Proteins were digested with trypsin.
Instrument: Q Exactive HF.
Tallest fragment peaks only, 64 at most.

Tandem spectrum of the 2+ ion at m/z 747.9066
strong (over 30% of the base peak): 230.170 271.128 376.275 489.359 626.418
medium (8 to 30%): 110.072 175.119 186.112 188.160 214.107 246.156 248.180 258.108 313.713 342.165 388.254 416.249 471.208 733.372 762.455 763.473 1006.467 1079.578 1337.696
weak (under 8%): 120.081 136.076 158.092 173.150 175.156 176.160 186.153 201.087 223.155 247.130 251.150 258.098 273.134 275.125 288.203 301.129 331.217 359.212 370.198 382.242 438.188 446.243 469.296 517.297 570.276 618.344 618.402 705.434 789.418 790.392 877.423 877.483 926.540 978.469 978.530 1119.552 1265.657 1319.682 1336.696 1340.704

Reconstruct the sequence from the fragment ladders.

Precursor (2+) at m/z 747.9066: neutral mass 1493.799 Da.

y ladder (C-terminus first), start = water + proton (19.018):
y1 376.275: +357.257 = K(+229.16)
y2 489.359: +113.084 = L/I
y3 618.402: +129.043 = E
y4 705.434: +87.032 = S
y5 762.455: +57.021 = G
y6 877.483: +115.028 = D
y7 978.530: +101.047 = T
y8 1079.578: +101.048 = T
From the final y ion to the whole peptide (MH+): 415.23 = W with the terminal +229.16

b ladder, read from the N-terminal end, beginning with a proton (1.007):
b1 416.249: +415.242 = W with the terminal +229.16
b2 517.297: +101.048 = T
b3 618.344: +101.047 = T
b4 733.372: +115.028 = D
b5 790.392: +57.020 = G
b6 877.423: +87.031 = S
b7 1006.467: +129.044 = E
b8 1119.552: +113.085 = L/I
The whole peptide (MH+ - H2O) lies 357.24 above the last b ion, matching K(+229.16)

The matched sequence, (+229.16)-WTTDGSEIK(+229.16), has a theoretical mass of 1493.813 Da. These steps cannot tell L from I.

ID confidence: 0.99
Peak annotations:
230.170	intact tag
376.275	y1
388.254	a1
416.249	b1
489.359	y2
517.297	b2
618.344	b3
618.402	y3
705.434	y4
733.372	b4
762.455	y5
790.392	b5
877.423	b6
877.483	y6
978.469	a7
978.530	y7
1006.467	b7
1079.578	y8
1119.552	b8